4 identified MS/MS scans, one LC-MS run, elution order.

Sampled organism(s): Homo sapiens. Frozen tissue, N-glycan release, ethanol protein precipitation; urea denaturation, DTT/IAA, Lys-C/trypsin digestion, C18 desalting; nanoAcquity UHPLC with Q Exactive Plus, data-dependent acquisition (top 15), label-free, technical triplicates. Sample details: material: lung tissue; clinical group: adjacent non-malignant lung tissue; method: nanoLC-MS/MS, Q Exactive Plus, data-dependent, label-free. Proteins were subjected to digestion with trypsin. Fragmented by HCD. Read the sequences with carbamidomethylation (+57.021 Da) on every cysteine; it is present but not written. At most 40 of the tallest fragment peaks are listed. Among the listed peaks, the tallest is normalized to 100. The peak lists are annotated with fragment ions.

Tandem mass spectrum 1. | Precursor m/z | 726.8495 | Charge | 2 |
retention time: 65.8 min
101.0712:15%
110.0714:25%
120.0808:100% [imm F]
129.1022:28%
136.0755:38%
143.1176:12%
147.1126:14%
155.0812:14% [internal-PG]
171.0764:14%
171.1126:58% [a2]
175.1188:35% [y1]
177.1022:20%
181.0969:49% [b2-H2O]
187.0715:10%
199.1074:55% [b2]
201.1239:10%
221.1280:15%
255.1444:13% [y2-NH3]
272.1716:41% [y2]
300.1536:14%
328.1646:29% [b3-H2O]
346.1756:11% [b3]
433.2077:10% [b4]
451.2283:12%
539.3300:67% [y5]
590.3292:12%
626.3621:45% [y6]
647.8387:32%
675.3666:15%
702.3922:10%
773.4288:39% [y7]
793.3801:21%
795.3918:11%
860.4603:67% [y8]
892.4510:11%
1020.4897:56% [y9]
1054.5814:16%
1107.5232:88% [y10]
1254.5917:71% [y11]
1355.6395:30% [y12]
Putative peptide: PTFSCSFSPGLPR, probability 99%
Cleavages seen: 10 of 12; From protein: Advanced glycosylation end product-specific receptor (AGER, Q15109)

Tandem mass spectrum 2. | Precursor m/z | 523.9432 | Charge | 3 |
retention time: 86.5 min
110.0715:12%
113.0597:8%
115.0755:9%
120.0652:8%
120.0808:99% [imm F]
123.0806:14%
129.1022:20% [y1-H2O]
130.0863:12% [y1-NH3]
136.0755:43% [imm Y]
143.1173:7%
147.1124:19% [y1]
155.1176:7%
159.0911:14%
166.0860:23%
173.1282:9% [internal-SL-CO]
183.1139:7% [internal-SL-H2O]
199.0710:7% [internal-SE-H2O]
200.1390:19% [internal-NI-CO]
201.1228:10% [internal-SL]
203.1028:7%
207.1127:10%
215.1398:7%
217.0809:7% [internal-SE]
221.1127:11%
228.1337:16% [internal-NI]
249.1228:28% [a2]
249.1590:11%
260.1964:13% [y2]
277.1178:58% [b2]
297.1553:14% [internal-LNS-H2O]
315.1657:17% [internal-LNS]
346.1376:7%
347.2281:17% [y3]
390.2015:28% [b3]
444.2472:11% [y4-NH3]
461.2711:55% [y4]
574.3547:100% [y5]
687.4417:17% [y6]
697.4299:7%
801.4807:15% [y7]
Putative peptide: FEIYSENILNSLK, probability 99%
Cleavages seen: 9 of 12; From protein: Collagen alpha-6(VI) chain (COL6A6, A6NMZ7)

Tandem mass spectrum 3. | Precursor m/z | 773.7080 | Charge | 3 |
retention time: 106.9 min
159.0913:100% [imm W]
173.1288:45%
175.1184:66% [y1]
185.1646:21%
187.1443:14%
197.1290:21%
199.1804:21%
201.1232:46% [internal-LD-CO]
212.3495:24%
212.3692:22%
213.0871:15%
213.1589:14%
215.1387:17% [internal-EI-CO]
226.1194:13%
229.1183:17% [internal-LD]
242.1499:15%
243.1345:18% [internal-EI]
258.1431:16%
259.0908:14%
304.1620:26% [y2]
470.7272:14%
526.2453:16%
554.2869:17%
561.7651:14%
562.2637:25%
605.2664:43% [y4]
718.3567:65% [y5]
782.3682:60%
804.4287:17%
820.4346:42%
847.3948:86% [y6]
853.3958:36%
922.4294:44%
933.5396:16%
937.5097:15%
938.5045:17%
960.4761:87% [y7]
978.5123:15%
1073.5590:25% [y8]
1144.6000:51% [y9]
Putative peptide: (+42.01)-M(+15.99)EILDNNWTALLELWDER, probability 90%
Cleavages seen: 8 of 17; From protein: Spectrin alpha chain, erythrocytic 1 (SPTA1, P02549)

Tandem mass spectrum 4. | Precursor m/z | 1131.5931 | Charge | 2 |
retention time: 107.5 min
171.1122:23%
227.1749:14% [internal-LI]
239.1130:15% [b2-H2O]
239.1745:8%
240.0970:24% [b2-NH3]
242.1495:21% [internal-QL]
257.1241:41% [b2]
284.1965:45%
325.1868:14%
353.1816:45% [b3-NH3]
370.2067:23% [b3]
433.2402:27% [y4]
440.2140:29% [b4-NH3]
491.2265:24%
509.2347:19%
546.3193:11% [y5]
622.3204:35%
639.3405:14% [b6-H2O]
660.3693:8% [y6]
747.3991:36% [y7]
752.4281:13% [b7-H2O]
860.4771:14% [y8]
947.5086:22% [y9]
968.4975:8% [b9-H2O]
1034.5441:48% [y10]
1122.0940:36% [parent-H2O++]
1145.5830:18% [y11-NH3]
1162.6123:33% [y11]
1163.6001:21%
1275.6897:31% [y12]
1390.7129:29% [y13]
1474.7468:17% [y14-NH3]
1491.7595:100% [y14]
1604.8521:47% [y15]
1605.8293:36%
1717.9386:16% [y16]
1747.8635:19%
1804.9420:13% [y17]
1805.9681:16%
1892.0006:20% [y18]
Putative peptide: QQLSSLITDLQSSISNLSQAK isolated at M+1, probability 90%
Cleavages seen: 16 of 20; From protein: Nuclear mitotic apparatus protein 1 (NUMA1, Q14980)